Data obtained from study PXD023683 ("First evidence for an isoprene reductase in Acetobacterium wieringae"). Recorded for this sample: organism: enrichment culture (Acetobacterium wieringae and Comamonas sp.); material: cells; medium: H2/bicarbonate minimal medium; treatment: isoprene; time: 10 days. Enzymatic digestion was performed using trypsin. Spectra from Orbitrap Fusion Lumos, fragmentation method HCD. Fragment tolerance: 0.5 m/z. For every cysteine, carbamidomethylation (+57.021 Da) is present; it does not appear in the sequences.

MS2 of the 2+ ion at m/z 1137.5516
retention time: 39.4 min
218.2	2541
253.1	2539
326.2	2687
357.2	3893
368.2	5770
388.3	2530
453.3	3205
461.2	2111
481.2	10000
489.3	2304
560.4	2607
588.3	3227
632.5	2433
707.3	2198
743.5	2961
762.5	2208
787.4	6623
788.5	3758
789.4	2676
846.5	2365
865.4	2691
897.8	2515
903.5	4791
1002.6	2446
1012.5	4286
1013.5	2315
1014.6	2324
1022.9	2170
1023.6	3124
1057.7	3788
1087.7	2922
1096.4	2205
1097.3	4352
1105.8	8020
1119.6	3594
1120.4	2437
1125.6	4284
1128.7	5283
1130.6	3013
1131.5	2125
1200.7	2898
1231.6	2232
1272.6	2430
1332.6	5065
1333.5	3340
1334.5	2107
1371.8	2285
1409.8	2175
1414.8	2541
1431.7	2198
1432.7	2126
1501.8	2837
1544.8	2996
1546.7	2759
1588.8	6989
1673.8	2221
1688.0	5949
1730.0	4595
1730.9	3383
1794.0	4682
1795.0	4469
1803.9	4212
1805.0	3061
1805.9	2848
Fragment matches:
- 218.2: y2 +AK
- 388.3: y4 +AV
- 632.5: y6 +ED
- 846.5: y8 +TI
- 903.5: y9 +G
- 1002.6: y10 +V
- 1409.8: y13 +FLM[Oxidation]
- 1794.0: y17
- 897.8: y17(2+)
- 253.1: b2 +HD
- 368.2: b3 +D
- 481.2: b4 +L
- 707.3: b6 +PE
- 865.4: b8 +SA
- 1012.5: b9 +F
- 1125.6: b10 +L
- 1272.6: b11 +M[Oxidation]
- 1371.8: b12 +V
- 560.4: b5-H2O
- 453.3: a4
- 1128.7: precursor-H2O(2+)
- 1013.5: b9 M+1
- 1795.0: y17 M+1
Likeliest peptide: HDDLPESAFLM[Oxidation]VGTIEDAVAK [0.99]
Mods: oxidation on M11; Mass error: +0.0 ppm; Explained intensity: 37%